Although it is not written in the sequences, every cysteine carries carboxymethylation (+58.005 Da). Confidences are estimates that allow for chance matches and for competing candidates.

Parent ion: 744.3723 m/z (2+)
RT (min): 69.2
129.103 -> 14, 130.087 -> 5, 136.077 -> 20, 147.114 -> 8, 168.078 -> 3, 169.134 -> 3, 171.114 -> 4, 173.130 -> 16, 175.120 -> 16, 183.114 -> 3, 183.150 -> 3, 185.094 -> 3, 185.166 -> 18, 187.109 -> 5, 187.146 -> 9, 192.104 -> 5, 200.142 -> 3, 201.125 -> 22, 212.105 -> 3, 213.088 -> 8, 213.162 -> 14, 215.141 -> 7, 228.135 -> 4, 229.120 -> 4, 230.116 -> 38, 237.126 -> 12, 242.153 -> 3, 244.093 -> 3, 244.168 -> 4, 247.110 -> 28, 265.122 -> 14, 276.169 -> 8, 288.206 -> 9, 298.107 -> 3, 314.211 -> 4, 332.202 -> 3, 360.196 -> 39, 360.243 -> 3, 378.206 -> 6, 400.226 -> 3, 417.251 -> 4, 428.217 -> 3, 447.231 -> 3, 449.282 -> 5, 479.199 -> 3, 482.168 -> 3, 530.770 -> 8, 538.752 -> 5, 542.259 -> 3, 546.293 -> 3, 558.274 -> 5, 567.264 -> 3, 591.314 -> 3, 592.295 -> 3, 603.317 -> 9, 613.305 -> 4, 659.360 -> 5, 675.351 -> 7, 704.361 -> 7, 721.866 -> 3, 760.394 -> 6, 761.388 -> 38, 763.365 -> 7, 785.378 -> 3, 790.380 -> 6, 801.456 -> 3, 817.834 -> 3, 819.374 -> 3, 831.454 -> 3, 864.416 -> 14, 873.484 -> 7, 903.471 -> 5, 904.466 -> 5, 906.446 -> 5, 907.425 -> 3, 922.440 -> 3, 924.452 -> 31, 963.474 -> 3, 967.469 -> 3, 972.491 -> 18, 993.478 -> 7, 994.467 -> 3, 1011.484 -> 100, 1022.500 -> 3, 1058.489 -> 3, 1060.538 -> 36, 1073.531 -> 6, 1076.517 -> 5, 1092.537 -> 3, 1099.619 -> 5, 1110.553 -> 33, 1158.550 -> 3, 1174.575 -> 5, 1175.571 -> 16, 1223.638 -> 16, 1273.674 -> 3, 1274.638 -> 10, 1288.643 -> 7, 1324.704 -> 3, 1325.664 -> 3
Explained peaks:
175.120 y1
417.251 y3
546.293 y4
603.317 y5
704.361 y6
761.388 y7
924.452 y8
1011.484 y9
1110.553 y10
1223.638 y11
265.122 b2
378.206 b3
400.226 y3-NH3
906.446 y8-H2O
907.425 y8-NH3
993.478 y9-H2O
994.467 y9-NH3
1092.537 y10-H2O
247.110 b2-H2O
360.196 b3-H2O
237.126 a2
185.166 internal-LV-CO
187.109 internal-VS
187.146 internal-TL-CO
213.162 internal-LV
215.141 internal-TL
136.077 imm Y
Possible peptides:
1) YTLVSYGTGELER - 0.99
PTMs: none
Molecular formula: C66H102N16O23
Monoisotopic mass: 1486.7304 Da
Matched intensity: 50%
Protein match: Synaptopodin-2 (SYNPO2, A0A4X1V8J5)
Protein positions: 403-415
Taxon: Sus scrofa
Measured neutral mass: 1486.730 Da
Looks chimeric with: TVLDPVTGDLSDTR/2 at m/z 744.88, with b2 201.125, y2 276.169, b3 314.211, y5 591.314, y7 763.365, y8 864.416, y10 1060.538, y11 1175.571, y12 1288.643

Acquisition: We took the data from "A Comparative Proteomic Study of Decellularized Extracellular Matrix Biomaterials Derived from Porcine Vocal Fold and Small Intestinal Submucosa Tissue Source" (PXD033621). Taxon: Sus scrofa. Conditions of this sample: material: small intestinal submucosa; treatment: decellularized (commercial). The proteins had been digested by trypsin. MS/MS acquired on Orbitrap Fusion.